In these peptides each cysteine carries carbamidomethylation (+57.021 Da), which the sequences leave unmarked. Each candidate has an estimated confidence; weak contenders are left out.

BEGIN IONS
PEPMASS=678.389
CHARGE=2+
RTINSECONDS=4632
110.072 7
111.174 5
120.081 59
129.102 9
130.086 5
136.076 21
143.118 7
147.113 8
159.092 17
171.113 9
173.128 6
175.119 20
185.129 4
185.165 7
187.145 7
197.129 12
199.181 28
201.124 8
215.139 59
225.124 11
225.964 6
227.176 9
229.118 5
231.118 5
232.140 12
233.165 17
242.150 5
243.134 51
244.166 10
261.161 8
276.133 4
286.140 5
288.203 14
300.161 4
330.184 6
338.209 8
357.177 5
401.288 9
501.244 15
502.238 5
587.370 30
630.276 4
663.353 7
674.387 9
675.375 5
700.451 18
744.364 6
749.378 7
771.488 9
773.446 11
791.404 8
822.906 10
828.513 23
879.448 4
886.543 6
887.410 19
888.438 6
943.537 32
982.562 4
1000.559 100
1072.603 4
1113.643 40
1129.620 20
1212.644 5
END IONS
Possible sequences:
1) ELLGDGAIWLLR [secure]
Mods: none | Molecular formula: C63H102N16O17 | Bond coverage: 10 of 11 | Residues whose order the peaks leave open: E1-L2
Peak annotations: 143.118 = int(LG-CO), 159.092 = imm W, 171.113 = int(LG), 175.119 = y1, 185.129 = int(AI), 199.181 = int(LL-CO), 215.139 = a2, 225.124 = b2-H2O, 227.176 = int(LL), 242.150 = int(GAI), 243.134 = b2, 286.140 = int(LGD), 288.203 = y2, 338.209 = b3-H2O, 357.177 = int(DGAI), 401.288 = y3, 587.370 = y4, 700.451 = y5, 771.488 = y6, 828.513 = y7, 943.537 = y8, 1000.559 = y9, 1113.643 = y10

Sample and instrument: Taxonomy: Scophthalmus maximus. Sample conditions: material: liver lipid droplets; time: 48 hours post-injection; treatment: PBS injection (control). The digest was prepared with trypsin. Instrument: Q Exactive HF (fragmentation by HCD).